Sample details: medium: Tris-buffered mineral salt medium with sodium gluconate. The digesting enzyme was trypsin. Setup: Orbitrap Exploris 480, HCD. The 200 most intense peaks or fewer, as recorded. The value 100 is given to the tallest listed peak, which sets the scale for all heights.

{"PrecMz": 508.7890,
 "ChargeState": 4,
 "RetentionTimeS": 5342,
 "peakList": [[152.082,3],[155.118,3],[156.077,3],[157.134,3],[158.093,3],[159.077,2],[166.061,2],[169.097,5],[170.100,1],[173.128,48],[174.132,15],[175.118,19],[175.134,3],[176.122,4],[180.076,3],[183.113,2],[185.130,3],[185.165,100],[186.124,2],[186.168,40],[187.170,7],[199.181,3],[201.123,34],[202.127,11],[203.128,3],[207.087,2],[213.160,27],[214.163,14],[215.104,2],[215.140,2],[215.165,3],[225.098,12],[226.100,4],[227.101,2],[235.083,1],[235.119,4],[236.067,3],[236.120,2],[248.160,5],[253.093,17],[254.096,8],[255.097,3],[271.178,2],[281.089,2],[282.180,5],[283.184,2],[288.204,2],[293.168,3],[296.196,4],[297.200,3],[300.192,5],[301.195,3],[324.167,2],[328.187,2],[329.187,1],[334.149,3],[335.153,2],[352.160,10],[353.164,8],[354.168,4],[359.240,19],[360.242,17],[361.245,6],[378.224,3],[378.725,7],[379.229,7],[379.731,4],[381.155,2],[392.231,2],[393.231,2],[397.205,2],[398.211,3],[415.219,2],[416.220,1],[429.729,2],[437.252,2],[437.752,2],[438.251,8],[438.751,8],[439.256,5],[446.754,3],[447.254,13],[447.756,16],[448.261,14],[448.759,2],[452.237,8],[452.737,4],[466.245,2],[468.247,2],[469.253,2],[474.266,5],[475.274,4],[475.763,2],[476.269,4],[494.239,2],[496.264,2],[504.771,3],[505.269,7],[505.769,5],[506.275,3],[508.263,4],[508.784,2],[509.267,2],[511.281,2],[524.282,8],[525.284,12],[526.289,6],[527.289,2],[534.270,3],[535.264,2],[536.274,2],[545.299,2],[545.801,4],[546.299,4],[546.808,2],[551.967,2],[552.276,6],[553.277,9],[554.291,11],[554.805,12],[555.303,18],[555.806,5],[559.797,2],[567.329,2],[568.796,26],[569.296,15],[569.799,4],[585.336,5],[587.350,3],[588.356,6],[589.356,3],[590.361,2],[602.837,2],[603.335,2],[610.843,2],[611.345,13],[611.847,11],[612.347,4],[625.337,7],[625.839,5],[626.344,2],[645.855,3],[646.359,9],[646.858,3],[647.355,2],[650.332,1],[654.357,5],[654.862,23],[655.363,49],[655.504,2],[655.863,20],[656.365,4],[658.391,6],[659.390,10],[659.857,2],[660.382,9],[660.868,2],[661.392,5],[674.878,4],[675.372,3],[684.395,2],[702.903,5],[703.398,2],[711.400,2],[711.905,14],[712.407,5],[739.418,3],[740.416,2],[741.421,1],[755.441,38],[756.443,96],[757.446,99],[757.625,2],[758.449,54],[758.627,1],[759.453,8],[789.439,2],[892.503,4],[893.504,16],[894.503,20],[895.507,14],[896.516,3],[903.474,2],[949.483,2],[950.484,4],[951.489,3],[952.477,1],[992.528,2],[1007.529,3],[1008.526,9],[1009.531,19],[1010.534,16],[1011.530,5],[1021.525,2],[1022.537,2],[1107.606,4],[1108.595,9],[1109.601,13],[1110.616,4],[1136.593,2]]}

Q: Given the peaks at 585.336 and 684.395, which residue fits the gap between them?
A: The gap amounts to 99.059; the matching residue is valine (V) at residue mass 99.068.

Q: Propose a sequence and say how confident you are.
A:
- LLRPFEHGADIVVHSLTK | very strong, 99%

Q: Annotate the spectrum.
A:
mz,ion
199.181,a2
248.160,y2
293.168,y5 2+
378.725,b6 2+
379.229,b6 2+ 13C
379.731,b6 2+ 13C2
438.251,b7-H2O 2+
438.751,b7-H2O 2+ 13C
439.256,b7-H2O 2+ 13C2
447.254,b7 2+
475.763,b8 2+
511.281,b9 2+
559.797,b10-H2O 2+
567.329,y5-H2O
568.796,b10 2+
569.296,b10 2+ 13C
569.799,b10 2+ 13C2
585.336,y5
625.337,b11 2+
625.839,b11 2+ 13C
626.344,b11 2+ 13C2
674.878,b12 2+
684.395,y6
739.418,b6-NH3
740.416,b6-NH3 13C
741.421,b6-NH3 13C2
756.443,b6
893.504,b7
903.474,y16 2+
1108.595,a10
1136.593,b10

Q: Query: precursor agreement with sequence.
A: The m/z calculates to 508.7889, so the error is +0.2 ppm.

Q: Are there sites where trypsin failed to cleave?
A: Missed sites: 0.